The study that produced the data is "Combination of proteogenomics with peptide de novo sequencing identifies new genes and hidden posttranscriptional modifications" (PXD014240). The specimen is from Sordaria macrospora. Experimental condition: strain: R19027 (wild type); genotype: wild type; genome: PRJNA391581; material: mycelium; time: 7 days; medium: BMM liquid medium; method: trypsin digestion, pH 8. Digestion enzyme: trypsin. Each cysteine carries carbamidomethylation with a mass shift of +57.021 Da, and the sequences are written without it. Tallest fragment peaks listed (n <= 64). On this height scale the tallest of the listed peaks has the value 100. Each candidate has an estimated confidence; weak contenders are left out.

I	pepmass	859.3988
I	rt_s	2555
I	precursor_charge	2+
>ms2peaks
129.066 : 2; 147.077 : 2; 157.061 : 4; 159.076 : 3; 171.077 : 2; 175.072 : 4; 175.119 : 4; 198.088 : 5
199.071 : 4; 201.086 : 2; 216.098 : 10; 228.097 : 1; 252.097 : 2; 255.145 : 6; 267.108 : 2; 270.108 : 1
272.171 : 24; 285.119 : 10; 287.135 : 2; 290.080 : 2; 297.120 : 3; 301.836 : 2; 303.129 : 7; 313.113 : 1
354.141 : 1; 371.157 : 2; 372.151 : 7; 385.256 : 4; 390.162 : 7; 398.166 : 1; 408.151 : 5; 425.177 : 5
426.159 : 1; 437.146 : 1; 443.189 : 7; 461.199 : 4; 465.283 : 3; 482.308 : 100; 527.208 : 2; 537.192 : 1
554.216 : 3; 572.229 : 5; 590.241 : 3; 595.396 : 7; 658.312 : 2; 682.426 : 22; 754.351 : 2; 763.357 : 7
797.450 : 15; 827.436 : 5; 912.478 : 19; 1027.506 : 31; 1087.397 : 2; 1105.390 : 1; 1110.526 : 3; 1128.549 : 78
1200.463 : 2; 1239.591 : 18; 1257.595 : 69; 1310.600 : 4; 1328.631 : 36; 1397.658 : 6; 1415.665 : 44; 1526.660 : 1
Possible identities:
1. SSQSAETDDDSIPLPR [99%]
Calculated mass: 1716.7802 Da
Mass error: +1.6 ppm
Bonds covered: 14 of 15
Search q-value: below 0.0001
Protein match: Uncharacterized protein (SMACR_07192, A0A8S8ZLY6)
Protein positions: 368-383
Neutral mass: 1716.783 Da
Order not fixed by the main ion series: none
Marked peaks: {"y1": 175.119, "y2": 272.171, "y3": 385.256, "y4": 482.308, "y5": 595.396, "y6": 682.426, "y7": 797.450, "y8": 912.478, "y9": 1027.506, "y10": 1128.549, "y11": 1257.595, "y12": 1328.631, "y13": 1415.665, "b2": 175.072, "b3": 303.129, "b4": 390.162, "b5": 461.199, "b6": 590.241, "y2-NH3": 255.145, "y4-NH3": 465.283, "y11-H2O": 1239.591, "y13-H2O": 1397.658, "y14-H2O²⁺": 763.357, "b2-H2O": 157.061, "b3-H2O": 285.119, "b4-H2O": 372.151, "b5-H2O": 443.189, "b6-H2O": 572.229, "b11-H2O": 1105.390, "b15-NH3": 1526.660, "a2": 147.077, "int(SA)": 159.076, "int(SQ-H2O)": 198.088, "int(AE)": 201.086, "int(SQ)": 216.098, "int(QSA)": 287.135}